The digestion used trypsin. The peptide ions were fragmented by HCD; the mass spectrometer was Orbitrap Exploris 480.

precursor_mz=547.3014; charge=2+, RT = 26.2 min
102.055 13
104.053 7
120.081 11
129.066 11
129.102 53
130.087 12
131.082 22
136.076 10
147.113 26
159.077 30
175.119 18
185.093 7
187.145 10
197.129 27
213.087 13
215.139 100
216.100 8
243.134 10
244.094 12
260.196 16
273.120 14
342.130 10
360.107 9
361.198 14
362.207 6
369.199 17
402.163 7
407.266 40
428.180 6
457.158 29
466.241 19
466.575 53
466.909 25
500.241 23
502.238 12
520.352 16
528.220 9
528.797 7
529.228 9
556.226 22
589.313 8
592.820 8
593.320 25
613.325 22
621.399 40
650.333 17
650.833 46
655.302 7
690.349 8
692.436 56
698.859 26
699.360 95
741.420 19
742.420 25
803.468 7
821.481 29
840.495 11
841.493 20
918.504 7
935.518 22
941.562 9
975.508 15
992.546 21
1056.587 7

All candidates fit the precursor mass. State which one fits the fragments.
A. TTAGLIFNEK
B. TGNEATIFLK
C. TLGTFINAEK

Result: B, TGNEATIFLK. Matched b and y ions by option: 2 for A, 12 for B and 4 for C.

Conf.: high, 99%
Ions assigned: 102.055 is imm(E) | 120.081 is imm(F) | 129.102 is y1-18 | 130.087 is y1-17 | 131.082 is a2 | 147.113 is y1 | 159.077 is b2 | 260.196 is y2 | 273.120 is b3 | 362.207 is int(TIF) | 402.163 is b4 | 407.266 is y3 | 520.352 is y4 | 621.399 is y5 | 692.436 is y6 | 803.468 is y7-18 | 821.481 is y7 | 918.504 is y8-17 | 935.518 is y8 | 975.508 is y9-17 | 992.546 is y9
Another precursor seems to contribute: EIPDEDVVKIMGHR (3+, m/z 546.62): 175.119 is y1 | 243.134 is b2 | 369.199 is y3 | 500.241 is y4 | 613.325 is y5 | 741.420 is y6 | 840.495 is y7